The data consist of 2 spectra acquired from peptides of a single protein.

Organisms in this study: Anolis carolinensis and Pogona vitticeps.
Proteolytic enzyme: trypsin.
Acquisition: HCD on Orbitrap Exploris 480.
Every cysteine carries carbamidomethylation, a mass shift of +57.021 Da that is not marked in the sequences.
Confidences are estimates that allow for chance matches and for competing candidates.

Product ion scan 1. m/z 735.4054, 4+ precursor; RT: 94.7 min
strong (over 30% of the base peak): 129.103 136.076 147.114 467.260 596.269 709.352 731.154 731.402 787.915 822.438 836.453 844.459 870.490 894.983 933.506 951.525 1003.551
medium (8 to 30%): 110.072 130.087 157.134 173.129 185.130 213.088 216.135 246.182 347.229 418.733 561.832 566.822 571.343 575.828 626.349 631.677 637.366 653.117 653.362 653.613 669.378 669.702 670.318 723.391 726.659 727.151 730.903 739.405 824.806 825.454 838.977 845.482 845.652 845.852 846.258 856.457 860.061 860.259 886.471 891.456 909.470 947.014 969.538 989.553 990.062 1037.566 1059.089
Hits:
  (+42.01)-STVHEILSKLTLEGDRAIPPSAYATVK (secure, 99%)
Peak identities: 110.072 is imm(H) | 129.103 is y1-H2O | 130.087 is y1-NH3 | 136.076 is imm(Y) | 147.114 is y1 | 157.134 is AI-CO internal | 185.130 is AI internal | 213.088 is b2-H2O | 216.135 is SK internal | 246.182 is y2 | 347.229 is y3 | 418.733 is y8 2+ | 467.260 is y9 2+ | 566.822 is b10-H2O 2+ | 575.828 is b10 2+ | 596.269 is b5 | 626.349 is b11 2+ | 631.677 is b17 3+ | 637.366 is y12 2+ | 653.117 is y24 4+ | 653.362 is y24 4+ iso1 | 653.613 is y24 4+ iso2 | 669.378 is b18 3+ | 709.352 is b6 | 723.391 is y14 2+ | 730.903 is prec-H2O 4+ | 731.154 is prec-NH3 4+ | 731.402 is prec-NH3 4+ iso1 | 739.405 is y7 | 787.915 is y15 2+ | 822.438 is b7 | 824.806 is y23 3+ | 836.453 is y8 | 844.459 is y16 2+ | 870.490 is y24 3+ | 886.471 is y17-NH3 2+ | 891.456 is b8-H2O | 894.983 is y17 2+ | 909.470 is b8 | 933.506 is y9 | 947.014 is b17 2+ | 951.525 is y18 2+ | 1003.551 is b18 2+ | 1037.566 is b9 | 1059.089 is y20 2+

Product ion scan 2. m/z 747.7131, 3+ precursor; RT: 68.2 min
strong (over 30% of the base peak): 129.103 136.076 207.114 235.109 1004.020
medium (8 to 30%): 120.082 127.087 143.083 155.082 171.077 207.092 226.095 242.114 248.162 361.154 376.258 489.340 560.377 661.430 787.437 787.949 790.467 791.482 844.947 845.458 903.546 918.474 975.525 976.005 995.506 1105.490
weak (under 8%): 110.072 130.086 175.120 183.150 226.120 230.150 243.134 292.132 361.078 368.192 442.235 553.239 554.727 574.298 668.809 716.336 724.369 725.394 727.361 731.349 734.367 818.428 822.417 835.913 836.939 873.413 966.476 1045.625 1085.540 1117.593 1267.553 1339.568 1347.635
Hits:
  AYGNFDADRDAAALETAIKTK (secure, 99%)
Peak identities: 120.082 is imm(F) | 129.103 is y1-H2O | 130.086 is y1-NH3 | 136.076 is imm(Y) | 143.083 is AA internal | 207.114 is a2 | 230.150 is y2-H2O | 235.109 is b2 | 243.134 is LE internal | 248.162 is y2 | 292.132 is b3 | 376.258 is y3 | 489.340 is y4 | 553.239 is b5 | 554.727 is b10-NH3 2+ | 560.377 is y5 | 661.430 is y6 | 787.437 is y15 2+ | 790.467 is y7 | 844.947 is y16 2+ | 903.546 is y8 | 918.474 is y17 2+ | 966.476 is y18-H2O 2+ | 995.506 is y19-NH3 2+ | 1004.020 is y19 2+ | 1045.625 is y10 | 1085.540 is y20 2+ | 1267.553 is b12

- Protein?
  Annexin (ANXA2, A0ABM5EYN8, Pogona vitticeps).

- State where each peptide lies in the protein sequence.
  STVHEILSKLTLEGDRAIPPSAYATVK (2-28), AYGNFDADRDAAALETAIKTK (29-49).

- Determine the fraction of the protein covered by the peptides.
  Sequence coverage: 48/339 residues, 14%.